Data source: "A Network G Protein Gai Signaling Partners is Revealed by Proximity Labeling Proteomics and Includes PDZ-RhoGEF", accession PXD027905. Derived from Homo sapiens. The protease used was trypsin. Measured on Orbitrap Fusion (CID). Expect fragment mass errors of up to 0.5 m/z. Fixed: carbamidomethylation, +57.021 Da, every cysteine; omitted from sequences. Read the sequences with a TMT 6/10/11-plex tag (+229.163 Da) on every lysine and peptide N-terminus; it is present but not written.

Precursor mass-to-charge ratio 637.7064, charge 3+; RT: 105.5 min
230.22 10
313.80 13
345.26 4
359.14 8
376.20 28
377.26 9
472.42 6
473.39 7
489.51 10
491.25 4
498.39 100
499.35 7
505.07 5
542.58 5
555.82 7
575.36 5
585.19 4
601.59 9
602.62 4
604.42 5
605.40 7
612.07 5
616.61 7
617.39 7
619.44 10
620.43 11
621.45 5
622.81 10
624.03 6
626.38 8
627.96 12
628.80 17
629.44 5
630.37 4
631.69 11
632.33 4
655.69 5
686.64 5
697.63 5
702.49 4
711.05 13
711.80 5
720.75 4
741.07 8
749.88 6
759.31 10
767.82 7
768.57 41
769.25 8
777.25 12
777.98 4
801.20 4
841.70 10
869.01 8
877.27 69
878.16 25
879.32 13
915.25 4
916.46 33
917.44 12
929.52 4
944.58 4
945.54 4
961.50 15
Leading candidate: ELETVDFKDK [99%]
Modified residues: only the fixed ones
Calculated monoisotopic mass: 1910.0969 Da
Precursor error: +0.2 ppm
Matched intensity: 40%
Precursor neutral mass: 1910.097 Da
Order taken from the database: E3-T4, F7-K8
Fragment assignments: b1 = 359.14; y1 = 376.20; y1 M+1 = 377.26; b2 = 472.42; y2 = 491.25; y4++ = 498.39; y5++ = 555.82; y6++ = 605.40; precursor-H2O+++ = 631.69; b8++ = 711.05; b9++ = 768.57; y9++ = 777.25; b6 = 916.46; b6 M+1 = 917.44